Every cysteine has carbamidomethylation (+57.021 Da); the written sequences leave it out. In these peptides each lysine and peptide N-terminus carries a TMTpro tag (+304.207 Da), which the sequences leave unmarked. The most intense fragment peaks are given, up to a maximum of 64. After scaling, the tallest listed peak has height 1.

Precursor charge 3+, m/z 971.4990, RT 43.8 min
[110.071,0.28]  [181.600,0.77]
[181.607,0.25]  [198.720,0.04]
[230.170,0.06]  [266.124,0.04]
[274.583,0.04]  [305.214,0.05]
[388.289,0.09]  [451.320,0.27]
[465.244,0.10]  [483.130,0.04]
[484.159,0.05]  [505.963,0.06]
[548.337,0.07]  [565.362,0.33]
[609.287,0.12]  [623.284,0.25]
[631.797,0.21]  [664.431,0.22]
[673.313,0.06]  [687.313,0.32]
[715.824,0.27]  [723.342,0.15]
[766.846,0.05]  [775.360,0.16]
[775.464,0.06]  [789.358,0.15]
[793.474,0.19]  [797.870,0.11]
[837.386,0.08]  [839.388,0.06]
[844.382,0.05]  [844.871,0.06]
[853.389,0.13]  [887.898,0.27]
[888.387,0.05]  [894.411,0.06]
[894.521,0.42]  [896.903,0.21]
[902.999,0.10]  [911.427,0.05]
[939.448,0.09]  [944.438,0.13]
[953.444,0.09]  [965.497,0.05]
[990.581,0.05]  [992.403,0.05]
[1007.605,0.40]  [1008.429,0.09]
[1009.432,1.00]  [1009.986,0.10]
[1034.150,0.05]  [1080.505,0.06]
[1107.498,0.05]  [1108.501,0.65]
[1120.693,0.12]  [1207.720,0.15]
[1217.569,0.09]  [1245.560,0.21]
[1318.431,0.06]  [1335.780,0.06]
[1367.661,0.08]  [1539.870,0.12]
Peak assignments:
  451.320 y(1) +K
  565.362 y(2) +N
  664.431 y(3) +V
  793.474 y(4) +E
  894.521 y(5) +T
  1007.605 y(6) +L
  1120.693 y(7) +L
  1207.720 y(8) +S
  1335.780 y(9) +Q
  1539.870 y(11) +GF
  902.999 y(13)++ +HQ
  465.244 b(1) +C
  723.342 b(4) +SGN
  837.386 b(6) +GG
  894.411 b(7) +G
  1009.432 b(8) +D
  1108.501 b(9) +V
  1245.560 b(10) +H
  623.284 b(10)++
  687.313 b(11)++ +Q
  715.824 b(12)++ +G
  789.358 b(13)++ +F
  853.389 b(14)++ +Q
  896.903 b(15)++ +S
  953.444 b(16)++ +L
  1009.986 b(17)++ +L
  548.337 y(2)-NH3
  775.464 y(4)-H2O
  990.581 y(6)-NH3
  992.403 b(8)-NH3
  844.382 b(14)-H2O++
  844.871 b(14)-NH3++
  887.898 b(15)-H2O++
  888.387 b(15)-NH3++
  944.438 b(16)-H2O++
  1080.505 a(9)
  1217.569 a(10)
  965.497 prec-H2O+++
  266.124 internal HQ
  110.071 imm H
  305.214 tag ion
Possible sequences:
1. CSGNGGGDVHQGFQSLLTEVNK | secure
PTMs: only the fixed ones
Chemical formula: C111[13C]14H200N32[15N]4O41S
Bonds covered: 18 of 21
Neutral mass: 2911.475 Da

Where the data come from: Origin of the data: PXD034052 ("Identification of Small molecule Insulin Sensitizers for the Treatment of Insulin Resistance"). Derived from Mus musculus. Experimental condition: multiplex: pooled TMTpro-16plex channels of mixed experimental conditions. Peptides were generated by digestion with trypsin. Instrument: Orbitrap Eclipse; fragmentation: HCD.